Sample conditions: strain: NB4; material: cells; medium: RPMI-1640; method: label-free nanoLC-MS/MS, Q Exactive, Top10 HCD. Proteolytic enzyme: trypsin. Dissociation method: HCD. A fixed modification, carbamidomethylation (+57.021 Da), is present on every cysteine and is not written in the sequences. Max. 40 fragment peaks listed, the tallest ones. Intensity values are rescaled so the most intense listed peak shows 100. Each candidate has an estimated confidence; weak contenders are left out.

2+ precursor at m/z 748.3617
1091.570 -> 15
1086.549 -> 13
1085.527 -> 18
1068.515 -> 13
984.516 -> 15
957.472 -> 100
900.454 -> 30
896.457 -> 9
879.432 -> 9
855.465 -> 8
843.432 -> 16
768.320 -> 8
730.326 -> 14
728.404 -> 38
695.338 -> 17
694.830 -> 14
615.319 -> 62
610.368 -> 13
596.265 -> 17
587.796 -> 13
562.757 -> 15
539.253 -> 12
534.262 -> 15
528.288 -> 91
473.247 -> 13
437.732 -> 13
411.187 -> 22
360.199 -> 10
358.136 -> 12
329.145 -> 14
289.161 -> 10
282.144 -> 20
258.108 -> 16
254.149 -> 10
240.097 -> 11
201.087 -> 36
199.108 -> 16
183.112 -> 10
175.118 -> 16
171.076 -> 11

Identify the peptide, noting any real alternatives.
(-17.03)-QVAEQGGDLSPAANR
Match confidence: 99%

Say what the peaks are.
175.118 [y1 +R]; 289.161 [y2 +N]; 360.199 [y3 +A]; 528.288 [y5 +PA]; 615.319 [y6 +S]; 728.404 [y7 +L]; 843.432 [y8 +D]; 900.454 [y9 +G]; 957.472 [y10 +G]; 1085.527 [y11 +Q]; 282.144 [b3 +(-17.03)-QVA]; 411.187 [b4 +E]; 596.265 [b6 +QG]; 768.320 [b8 +GD]; 1068.515 [y11-NH3]; 534.262 [y11-H2O²⁺]; 183.112 [a2]; 254.149 [a3]; 201.087 [internal AE]; 240.097 [internal EQ-H2O]; 258.108 [internal EQ]; 329.145 [internal AEQ]; 358.136 [internal QGGD]

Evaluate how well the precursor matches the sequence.
By calculation the m/z is 748.3604, which means an error of +1.7 ppm.

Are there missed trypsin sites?
There are none.

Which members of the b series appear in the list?
b3, b4, b6 and b8.

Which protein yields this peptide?
Serine/threonine-protein kinase 10 (STK10, O94804), residues 429 to 443.